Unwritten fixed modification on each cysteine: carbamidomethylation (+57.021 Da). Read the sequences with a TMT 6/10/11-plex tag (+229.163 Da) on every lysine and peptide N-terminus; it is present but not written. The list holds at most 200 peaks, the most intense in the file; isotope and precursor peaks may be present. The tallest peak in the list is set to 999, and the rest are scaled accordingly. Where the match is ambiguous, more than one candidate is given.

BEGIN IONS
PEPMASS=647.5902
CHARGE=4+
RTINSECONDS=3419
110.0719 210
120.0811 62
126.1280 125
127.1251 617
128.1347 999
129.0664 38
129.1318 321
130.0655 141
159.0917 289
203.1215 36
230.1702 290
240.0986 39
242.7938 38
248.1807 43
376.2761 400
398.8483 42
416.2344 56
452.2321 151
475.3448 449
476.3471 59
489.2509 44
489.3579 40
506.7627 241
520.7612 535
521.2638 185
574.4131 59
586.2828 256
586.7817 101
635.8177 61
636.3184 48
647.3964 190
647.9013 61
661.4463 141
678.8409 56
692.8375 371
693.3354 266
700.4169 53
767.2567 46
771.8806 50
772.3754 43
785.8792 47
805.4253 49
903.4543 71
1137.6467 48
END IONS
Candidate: RMEQEHMVNWVEQSVVK - very strong
Modifications: only the fixed ones; Calculated mass: 2586.3452 Da; Precursor mass error: -5.2 ppm; Explained intensity: 81%; From protein: ATP synthase subunit b (atp5pb, Q5XJJ3); Organism: Danio rerio; Order taken from the database: R1-E5, V11-Q13
Ions assigned: 128.1347: reporter ion | 127.1251: reporter ion | 520.7612: b6++ | 475.3448: y2 | 376.2761: y1 | 692.8375: b9++ | 129.1318: reporter ion | 230.1702: tag ion | 159.0917: immonium W | 693.3354: b9++ 13C | 586.2828: b7++ | 110.0719: immonium H | 521.2638: b6++ 13C | 452.2321: b5++ | 661.4463: y4 | 126.1280: reporter ion | 586.7817: b7++ 13C | 903.4543: b5 | 635.8177: b8++ | 476.3471: y2 13C | 574.4131: y3 | 636.3184: b8++ 13C | 785.8792: b10++

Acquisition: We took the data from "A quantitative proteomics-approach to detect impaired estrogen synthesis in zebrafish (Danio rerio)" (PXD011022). Taxonomy: Danio rerio. Recorded for this sample: material: liver; time: 21 days exposure. Proteins were subjected to digestion with trypsin. Instrument | Q Exactive.